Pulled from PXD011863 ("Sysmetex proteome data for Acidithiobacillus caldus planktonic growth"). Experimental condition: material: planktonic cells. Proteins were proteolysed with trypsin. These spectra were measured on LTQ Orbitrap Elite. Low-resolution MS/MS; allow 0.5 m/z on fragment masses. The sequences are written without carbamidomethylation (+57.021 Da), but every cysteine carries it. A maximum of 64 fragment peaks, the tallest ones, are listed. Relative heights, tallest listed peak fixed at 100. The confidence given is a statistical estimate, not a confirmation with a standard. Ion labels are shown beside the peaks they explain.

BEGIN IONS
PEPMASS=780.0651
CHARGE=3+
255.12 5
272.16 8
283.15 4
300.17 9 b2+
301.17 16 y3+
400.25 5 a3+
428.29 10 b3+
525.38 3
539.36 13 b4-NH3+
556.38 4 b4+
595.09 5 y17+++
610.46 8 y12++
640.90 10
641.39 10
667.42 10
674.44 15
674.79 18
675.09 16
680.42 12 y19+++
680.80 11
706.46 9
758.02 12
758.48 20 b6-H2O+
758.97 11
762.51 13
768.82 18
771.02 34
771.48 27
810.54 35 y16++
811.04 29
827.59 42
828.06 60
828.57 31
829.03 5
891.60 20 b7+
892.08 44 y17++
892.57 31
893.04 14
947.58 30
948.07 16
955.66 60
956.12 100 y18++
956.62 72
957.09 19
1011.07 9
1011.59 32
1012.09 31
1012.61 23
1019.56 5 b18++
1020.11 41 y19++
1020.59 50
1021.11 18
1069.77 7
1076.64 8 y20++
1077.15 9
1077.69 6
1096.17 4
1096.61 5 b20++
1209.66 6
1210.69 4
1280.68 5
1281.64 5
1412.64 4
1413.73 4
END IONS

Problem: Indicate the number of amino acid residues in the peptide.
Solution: It contains 21 residues.

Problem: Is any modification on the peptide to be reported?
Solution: No, nothing to report.

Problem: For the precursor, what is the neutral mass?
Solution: 2337.173 Da, where the mass equals 3 times (m/z − 1.00728).

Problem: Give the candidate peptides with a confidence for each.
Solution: WLQQYGDLDGILAHGQEIPGK (99%)

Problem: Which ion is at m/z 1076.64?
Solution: That's y20++ at m/z 1076.64, in other words the last 20 residues (LQQYGDLDGILAHGQEIPGK), charge 2+.

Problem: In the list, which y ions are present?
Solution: y3, y12, y16, y17, y18, y19 and y20.

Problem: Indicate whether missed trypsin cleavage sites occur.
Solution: No.

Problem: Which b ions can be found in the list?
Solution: b2, b3, b4, b7, b18 and b20.